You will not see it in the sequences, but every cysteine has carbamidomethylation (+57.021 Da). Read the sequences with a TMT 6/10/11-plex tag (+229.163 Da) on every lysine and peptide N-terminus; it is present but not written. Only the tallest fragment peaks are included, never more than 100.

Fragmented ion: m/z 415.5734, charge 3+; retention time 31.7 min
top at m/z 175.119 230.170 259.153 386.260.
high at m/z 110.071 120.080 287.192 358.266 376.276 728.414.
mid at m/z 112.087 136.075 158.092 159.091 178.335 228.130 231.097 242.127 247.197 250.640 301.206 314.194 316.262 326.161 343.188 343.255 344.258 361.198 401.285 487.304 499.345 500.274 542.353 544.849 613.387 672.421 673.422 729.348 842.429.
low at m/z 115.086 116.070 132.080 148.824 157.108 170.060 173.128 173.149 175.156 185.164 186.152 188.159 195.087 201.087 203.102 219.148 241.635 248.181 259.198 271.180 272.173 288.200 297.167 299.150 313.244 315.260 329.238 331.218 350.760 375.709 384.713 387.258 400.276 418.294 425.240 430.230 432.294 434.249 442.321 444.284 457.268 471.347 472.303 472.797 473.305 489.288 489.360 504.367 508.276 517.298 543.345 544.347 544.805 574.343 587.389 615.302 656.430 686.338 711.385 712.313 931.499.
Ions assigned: 175.119 [y(1) +R], 331.218 [y(2) +R], 517.298 [y(3) +W], 259.153 [y(3) 2+], 430.230 [y(6) 2+ +IND], 287.192 [b(1) +G], 386.260 [b(2) +V], 499.345 [b(3) +I], 613.387 [b(4) +N], 728.414 [b(5) +D], 157.108 [y(1)-H2O], 158.092 [y(1)-NH3], 314.194 [y(2)-NH3], 500.274 [y(3)-NH3], 250.640 [y(3)-NH3 2+], 615.302 [y(4)-NH3], 729.348 [y(5)-NH3], 842.429 [y(6)-NH3], 711.385 [b(5)-NH3], 259.198 [a(1)], 358.266 [a(2)], 471.347 [a(3)], 343.188 [int(WR)], 112.087 [imm. R-NH3], 159.091 [imm. W], 230.170 [whole tag]
Proposed peptides:
#1 GVINDWRR, 99%
Formula: C52[13C]4H90N17[15N]O14
Calculated mass: 1243.6988 Da
Precursor error: -0.4 ppm
Matched intensity: 56%
Observed mass: 1243.698 Da

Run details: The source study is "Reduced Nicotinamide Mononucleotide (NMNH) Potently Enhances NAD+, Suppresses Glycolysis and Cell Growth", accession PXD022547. Organism: Homo sapiens. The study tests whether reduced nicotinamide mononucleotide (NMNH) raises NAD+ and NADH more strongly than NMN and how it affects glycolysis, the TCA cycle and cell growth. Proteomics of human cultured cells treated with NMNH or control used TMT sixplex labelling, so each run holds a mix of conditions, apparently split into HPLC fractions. Conditions of this sample: material: cultured cells. The digesting enzyme was trypsin. Acquisition: HCD on Orbitrap Fusion Lumos.